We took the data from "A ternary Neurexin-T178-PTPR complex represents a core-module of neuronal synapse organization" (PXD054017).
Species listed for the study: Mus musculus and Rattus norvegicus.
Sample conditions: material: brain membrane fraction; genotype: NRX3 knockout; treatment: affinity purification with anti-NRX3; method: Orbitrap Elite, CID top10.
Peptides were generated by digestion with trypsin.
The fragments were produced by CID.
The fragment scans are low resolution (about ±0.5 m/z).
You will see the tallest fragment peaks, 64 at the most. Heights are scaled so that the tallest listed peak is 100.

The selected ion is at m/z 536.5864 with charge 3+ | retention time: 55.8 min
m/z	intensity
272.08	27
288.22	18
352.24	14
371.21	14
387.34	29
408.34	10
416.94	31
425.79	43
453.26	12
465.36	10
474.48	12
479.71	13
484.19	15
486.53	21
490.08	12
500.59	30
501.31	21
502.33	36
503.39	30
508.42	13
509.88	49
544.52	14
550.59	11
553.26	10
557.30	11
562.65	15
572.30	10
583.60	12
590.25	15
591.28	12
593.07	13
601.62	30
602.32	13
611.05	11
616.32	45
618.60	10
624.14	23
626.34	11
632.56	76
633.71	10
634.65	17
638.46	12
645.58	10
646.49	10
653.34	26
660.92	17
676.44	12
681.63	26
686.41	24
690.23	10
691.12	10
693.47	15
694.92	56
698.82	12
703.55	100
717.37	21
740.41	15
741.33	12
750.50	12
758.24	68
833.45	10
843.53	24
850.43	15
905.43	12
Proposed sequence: NSWDSPAFSNDVIR
Chance of being right: 99%
Precursor error: -0.1 ppm
Matched intensity: 36%
Cleavages seen: 9 of 13
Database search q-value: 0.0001
Measured neutral mass: 1606.737 Da
Stretches of unproven order: N1-W3, D4-S5, P6-A7
Assigned peaks:
y2 288.22
y3 387.34
y4 502.33
y5 616.32
y6 703.55
y7 850.43
y7++ 425.79
y9++ 509.88
y11++ 611.05
b5 590.25
b7 758.24
b8 905.43
b8++ 453.26
b12++ 660.92
b13++ 717.37